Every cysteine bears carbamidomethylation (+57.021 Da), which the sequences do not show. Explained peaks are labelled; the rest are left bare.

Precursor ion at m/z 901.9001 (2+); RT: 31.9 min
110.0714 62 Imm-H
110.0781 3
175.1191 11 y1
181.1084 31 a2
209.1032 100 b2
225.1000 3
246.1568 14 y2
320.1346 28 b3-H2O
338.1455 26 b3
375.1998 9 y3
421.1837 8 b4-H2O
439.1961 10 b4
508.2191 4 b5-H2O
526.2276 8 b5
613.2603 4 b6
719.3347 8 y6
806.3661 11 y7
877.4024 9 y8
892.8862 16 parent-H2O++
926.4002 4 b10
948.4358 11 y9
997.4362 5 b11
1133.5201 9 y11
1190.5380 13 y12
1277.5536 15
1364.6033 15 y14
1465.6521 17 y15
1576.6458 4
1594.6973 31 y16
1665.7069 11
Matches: {"HAETSSGGQAASSQEQ[+0.9840]AR": "fairly confident, 95%"}
PTMs: deamidation on Q16 | Formula: C69H111N25O32 | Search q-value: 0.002 | Organism: Homo sapiens

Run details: The sample derives from Homo sapiens. Digestion protease: trypsin. Fragmentation by HCD; spectra measured on Q Exactive.